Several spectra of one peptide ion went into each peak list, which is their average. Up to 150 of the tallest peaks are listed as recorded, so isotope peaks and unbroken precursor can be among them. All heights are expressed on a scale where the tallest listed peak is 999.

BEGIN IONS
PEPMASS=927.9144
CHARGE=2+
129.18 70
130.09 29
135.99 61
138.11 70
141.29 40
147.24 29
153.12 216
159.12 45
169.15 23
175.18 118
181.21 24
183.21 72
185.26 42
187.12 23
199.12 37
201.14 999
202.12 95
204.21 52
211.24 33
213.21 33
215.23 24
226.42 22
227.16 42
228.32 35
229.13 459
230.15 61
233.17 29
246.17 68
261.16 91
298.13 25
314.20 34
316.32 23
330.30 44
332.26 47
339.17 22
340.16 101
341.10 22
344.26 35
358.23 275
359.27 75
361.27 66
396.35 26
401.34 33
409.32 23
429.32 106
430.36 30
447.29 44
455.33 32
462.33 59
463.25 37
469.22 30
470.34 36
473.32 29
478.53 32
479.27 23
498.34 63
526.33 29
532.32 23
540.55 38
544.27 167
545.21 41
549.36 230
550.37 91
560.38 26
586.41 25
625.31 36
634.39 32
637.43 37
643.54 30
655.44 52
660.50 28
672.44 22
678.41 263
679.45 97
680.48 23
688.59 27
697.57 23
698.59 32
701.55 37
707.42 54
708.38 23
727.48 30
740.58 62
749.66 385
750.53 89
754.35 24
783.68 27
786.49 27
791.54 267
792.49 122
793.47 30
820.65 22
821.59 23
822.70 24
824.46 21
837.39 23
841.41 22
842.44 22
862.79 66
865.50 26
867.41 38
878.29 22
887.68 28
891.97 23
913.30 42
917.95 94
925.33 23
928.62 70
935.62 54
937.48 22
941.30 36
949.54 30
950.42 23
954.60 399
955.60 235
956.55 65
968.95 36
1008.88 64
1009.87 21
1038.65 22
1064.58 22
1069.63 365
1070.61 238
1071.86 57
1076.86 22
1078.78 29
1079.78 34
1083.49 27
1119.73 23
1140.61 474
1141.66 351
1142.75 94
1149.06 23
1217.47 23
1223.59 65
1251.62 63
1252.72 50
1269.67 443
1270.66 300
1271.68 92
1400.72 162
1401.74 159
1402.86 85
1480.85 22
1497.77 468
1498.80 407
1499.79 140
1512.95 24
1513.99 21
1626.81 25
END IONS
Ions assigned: 159.12 imm W, 175.18 y1, 201.14 a2, 211.24 b2-H2O, 229.13 b2, 330.30 a3, 340.16 b3-H2O, 344.26 y2-NH3, 358.23 b3, 359.27 b3 13C, 361.27 y2, 455.33 b4, 462.33 y3, 532.32 y4-NH3, 549.36 y4, 550.37 y4 13C, 586.41 b5, 678.41 y5, 679.45 y5 13C, 749.66 y12++, 786.49 b7, 791.54 y6, 792.49 y6 13C, 954.60 y7, 955.60 y7 13C, 1064.58 b9, 1069.63 y8, 1070.61 y8 13C, 1140.61 y9, 1141.66 y9 13C, 1251.62 y10-H2O, 1269.67 y10, 1270.66 y10 13C, 1400.72 y11, 1401.74 y11 13C, 1497.77 y12, 1498.80 y12 13C, 1626.81 y13
Best candidate: DLEPMEADYLESTWR
Confidence: 0.99
Lower-ranked matches: -
PTMs: none | Elemental formula: C81H119N19O29S | Intensity explained: 63% | Bond coverage: 13 of 14

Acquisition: Species of origin: Zea mays. Fragmentation | HCD. The fragment scans are low resolution (about ±0.5 m/z).